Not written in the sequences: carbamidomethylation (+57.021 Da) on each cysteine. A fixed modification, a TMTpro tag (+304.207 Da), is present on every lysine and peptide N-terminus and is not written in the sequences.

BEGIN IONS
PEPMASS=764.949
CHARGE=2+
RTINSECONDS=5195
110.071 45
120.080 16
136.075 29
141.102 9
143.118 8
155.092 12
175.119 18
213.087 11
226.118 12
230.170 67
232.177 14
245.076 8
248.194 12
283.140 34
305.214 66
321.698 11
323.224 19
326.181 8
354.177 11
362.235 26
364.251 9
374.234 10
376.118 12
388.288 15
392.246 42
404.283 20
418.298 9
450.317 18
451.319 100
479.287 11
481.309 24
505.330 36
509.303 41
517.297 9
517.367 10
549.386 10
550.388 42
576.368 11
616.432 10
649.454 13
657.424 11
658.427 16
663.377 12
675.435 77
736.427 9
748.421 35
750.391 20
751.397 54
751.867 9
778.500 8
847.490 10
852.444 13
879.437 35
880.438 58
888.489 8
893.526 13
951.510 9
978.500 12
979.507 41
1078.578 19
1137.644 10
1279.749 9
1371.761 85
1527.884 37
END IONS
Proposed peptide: SLMDEVVK
Probability: 0.99
Formula: C55[13C]14H119N11[15N]4O20S | Calculated mass: 1527.8828 Da | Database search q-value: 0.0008 | Protein match: Phosphoglycerate kinase 1 (Pgk1, P09411) | Measured neutral mass: 1527.883 Da
Explained peaks: 305.21 (whole tag), 364.25 (a1), 376.12 (int. MDE), 392.25 (b1), 451.32 (y1), 505.33 (b2), 550.39 (y2), 649.45 (y3), 751.40 (b4), 778.50 (y4), 852.44 (a5), 880.44 (b5), 893.53 (y5), 951.51 (a6), 979.51 (b6), 1078.58 (b7), 1137.64 (y7)

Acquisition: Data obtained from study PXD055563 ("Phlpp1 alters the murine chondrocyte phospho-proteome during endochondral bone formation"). The biological source of the sample is Mus musculus. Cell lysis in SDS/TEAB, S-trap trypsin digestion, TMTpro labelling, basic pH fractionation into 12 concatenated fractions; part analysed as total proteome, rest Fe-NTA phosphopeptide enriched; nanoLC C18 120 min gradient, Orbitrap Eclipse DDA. Recorded for this sample: material: chondrocytes; extract: total protein (unenriched); fraction: 05. enzyme=trypsin.